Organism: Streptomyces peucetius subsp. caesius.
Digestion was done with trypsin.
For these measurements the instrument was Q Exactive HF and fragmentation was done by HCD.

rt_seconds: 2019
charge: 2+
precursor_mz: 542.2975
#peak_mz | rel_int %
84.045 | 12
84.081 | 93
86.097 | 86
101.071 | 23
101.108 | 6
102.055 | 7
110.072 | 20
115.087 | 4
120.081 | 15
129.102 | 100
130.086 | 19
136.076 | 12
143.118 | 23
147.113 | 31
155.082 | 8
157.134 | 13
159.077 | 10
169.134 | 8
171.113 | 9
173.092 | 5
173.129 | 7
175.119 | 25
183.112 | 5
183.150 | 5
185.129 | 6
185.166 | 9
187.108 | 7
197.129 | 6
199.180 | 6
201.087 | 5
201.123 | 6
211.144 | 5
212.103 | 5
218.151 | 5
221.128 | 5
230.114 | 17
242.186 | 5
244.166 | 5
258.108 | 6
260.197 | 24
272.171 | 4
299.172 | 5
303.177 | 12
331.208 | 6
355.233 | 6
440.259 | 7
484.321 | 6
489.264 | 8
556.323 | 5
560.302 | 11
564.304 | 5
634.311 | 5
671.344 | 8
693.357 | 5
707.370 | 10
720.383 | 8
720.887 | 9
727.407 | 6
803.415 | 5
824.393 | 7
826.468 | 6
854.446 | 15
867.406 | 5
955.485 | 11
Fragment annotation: 84.081: K-NH3 immonium | 86.097: L/I immonium | 101.108: a1+ | 120.081: F immonium | 129.102: y1-H2O+ | 130.086: y1-NH3+ | 147.113: y1+ | 242.186: y2-H2O+ | 260.197: y2+ | 489.264: y5+ | 560.302: y6+ | 707.370: y7+ | 824.393: b8+ | 854.446: y8+ | 955.485: y9+
Ranked matches:
1) KTFFAGGDLK (confidence 0.99)
PTMs: none
Calculated monoisotopic mass: 1082.5760 Da
Mass error: +4.1 ppm
Explained intensity: 52%
Bonds covered: 7 of 9
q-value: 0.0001
Organism: Streptomyces peucetius
Residues the ladder does not order: G6-D8